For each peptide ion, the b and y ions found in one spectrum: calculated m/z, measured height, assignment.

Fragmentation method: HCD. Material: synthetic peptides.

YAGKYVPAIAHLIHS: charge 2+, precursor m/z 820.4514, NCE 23
958.547(100) <y9>
682.356(81) <b6>
243.109(36) <y2>
767.930(36) <b14 2+>
583.287(27) <b5>
420.224(25) <b4>
1220.679(23) <y11>
1057.615(21) <y10>
703.401(16) <y13 2+>
677.373(14) <y6>
699.401(14) <b13 2+>
1397.794(12) <b13>
356.193(10) <y3>
963.530(10) <b9>
642.859(8) <b12 2+>
606.336(7) <y5>
1284.710(6) <b12>
235.108(5) <b2>
469.277(5) <y4>
738.920(5) <y14 2+>
1034.567(5) <b10>
586.317(4) <b11 2+>
674.890(4) <y12 2+>
850.446(4) <b8>
292.129(3) <b3>
861.494(3) <y8>
1171.626(2) <b11>

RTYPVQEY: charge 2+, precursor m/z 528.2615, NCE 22
745.399(100) <b6>
617.341(72) <b5>
874.442(62) <b7>
182.081(46) <y1>
421.219(29) <b3>
373.203(28) <b6 2+>
437.725(25) <b7 2+>
311.124(23) <y2>
635.304(14) <y5>
439.182(13) <y3>
259.640(12) <b4 2+>
309.174(9) <b5 2+>
258.156(2) <b2>
518.272(2) <b4>

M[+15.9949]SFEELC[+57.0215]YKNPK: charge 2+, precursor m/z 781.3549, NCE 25
244.166(100) <y2>
358.208(63) <y3>
809.397(60) <y6>
235.075(49) <b2>
382.143(46) <b3>
922.482(44) <y7>
1051.524(43) <y8>
1180.567(41) <y9>
664.321(40) <y10 2+>
1318.544(27) <b10>
511.186(24) <b4>
649.367(24) <y5>
640.228(22) <b5>
486.303(17) <y4>
1327.635(17) <y10>
707.837(13) <y11 2+>
753.312(13) <b6>
1204.501(10) <b9>
913.343(8) <b7>
147.113(6) <y1>
590.787(6) <y9 2+>
1076.406(6) <b8>
1414.667(6) <y11>
526.266(5) <y8 2+>
659.776(3) <b10 2+>
461.744(2) <y7 2+>

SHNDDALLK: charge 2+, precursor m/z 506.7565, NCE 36
225.098(100) <b2>
147.113(75) <y1>
640.232(64) <b6>
260.197(37) <y2>
788.415(28) <y7>
753.316(24) <b7>
569.195(21) <b5>
463.241(19) <y8 2+>
444.318(12) <y4>
373.281(10) <y3>
339.141(8) <b3>
454.168(8) <b4>
559.345(7) <y5>
674.372(6) <y6>
285.101(1) <b5 2+>

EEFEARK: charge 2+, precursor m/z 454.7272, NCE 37
650.362(100) <y5>
374.251(95) <y3>
503.294(86) <y4>
303.214(53) <y2>
147.113(30) <y1>
259.092(18) <b2>
325.685(18) <y5 2+>
779.405(7) <y6>

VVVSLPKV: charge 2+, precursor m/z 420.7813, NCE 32
343.234(100) <y3>
199.144(41) <b2>
642.419(40) <y6>
543.350(24) <y5>
246.181(11) <y2>
456.318(9) <y4>
741.487(9) <y7>
118.086(3) <y1>
298.213(1) <b3>

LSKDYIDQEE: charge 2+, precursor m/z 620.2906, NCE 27
148.060(100) <y1>
720.393(93) <b6>
607.309(67) <b5>
835.420(58) <b7>
963.478(54) <b8>
277.103(49) <y2>
1092.521(38) <b9>
1039.458(35) <y8>
1126.490(35) <y9>
444.245(26) <b4>
201.123(22) <b2>
520.189(22) <y4>
546.764(22) <b9 2+>
405.162(19) <y3>

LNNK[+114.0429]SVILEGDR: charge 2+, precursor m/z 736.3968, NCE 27
888.479(100) <y8>
589.294(53) <y5>
702.378(53) <y6>
622.833(38) <y10 2+>
679.855(31) <y11 2+>
801.446(31) <y7>
476.210(27) <y4>
347.167(25) <y3>
584.315(19) <b4>
1130.616(19) <y9>
1244.659(16) <y10>
228.134(13) <b2>
671.347(12) <b5>
770.416(11) <b6>
883.500(11) <b7>
565.812(10) <y9 2+>
175.119(9) <y1>
342.177(6) <b3>
996.584(6) <b8>
1125.626(4) <b9>
290.146(3) <y2>
1297.675(2) <b11>
1358.702(2) <y11>

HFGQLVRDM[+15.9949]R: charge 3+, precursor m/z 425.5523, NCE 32
285.135(100) <b2>
322.154(76) <y2>
477.251(62) <b8 2+>
569.295(62) <y9 2+>
495.761(45) <y8 2+>
175.119(41) <y1>
470.215(34) <b4>
583.299(21) <b5>
437.181(7) <y3>
342.156(3) <b3>
419.738(3) <b7 2+>
682.367(3) <b6>